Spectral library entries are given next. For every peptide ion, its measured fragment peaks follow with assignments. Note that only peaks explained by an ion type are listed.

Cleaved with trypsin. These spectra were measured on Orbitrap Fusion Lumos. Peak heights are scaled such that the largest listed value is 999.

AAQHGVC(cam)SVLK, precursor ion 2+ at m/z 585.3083
101.071	169	Q immonium
110.071	201	H immonium
115.086	71	a2
129.102	175	y1-18
130.086	145	y1-17
133.043	20	C(cam) immonium
143.081	84	b2
147.113	320	y1
200.103	25	internal-AQ
242.186	44	y2-18
260.197	269	y2
271.140	58	b3
294.155	20	internal-HGV
329.126	21	internal-VC(cam)S-18
347.139	25	internal-VC(cam)S
359.264	28	y3
380.203	142	a4
397.173	25	b8-18^2+
406.178	29	b8^2+
408.197	123	b4
446.294	48	y4
465.218	84	b5
505.265	133	y9-18^2+
536.291	29	a6
564.289	126	b6
576.305	22	parent-18^2+
606.327	124	y5
705.395	82	y6
724.318	66	b7
762.416	637	y7
793.339	195	b8-18
811.349	169	b8
881.458	31	y8-18
882.423	145	a9
892.405	253	b9-18
899.475	999	y8
910.419	193	b9
1010.510	342	y9-17
1023.500	114	b10
1027.536	47	y9
1098.570	127	y10
Estimated confidence: 99%

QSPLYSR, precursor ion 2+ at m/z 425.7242
101.071	26	a1
112.087	13	R-17 immonium
136.076	84	Y immonium
158.092	24	y1-17
175.119	188	y1
183.149	142	internal-PL-28
188.103	91	a2
198.087	173	b2-18
199.071	40	b2-17
211.144	73	internal-PL
216.098	43	b2
245.124	40	y2-17
262.151	137	y2
296.123	73	b3-17
374.207	26	internal-PLY
407.199	18	y3-18
521.273	14	y4-17
538.297	316	y4
618.327	45	y5-17
635.350	999	y5
722.383	73	y6
Estimated confidence: 98%

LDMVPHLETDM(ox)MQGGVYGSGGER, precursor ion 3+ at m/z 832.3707
101.071	55	Q immonium
104.053	185	M immonium
110.071	33	H immonium
136.075	125	Y immonium
175.118	162	y1
201.123	59	a2
214.118	223	internal-GGV
229.118	154	b2
235.119	180	internal-PH
348.202	55	internal-PHL
360.157	151	b3
418.205	48	y4
459.225	38	b4
477.244	53	internal-PHLE
488.209	34	y5-17
505.235	71	y5
524.742	60	y11-18^2+
545.234	65	y6-17
562.257	327	y6
693.322	194	internal-PHLETD
725.319	712	y7
806.423	61	b7
824.392	110	y8
881.408	241	y9
938.430	999	y10
1066.483	198	y11
1151.528	144	b10
1298.582	99	b11
Estimated confidence: 98%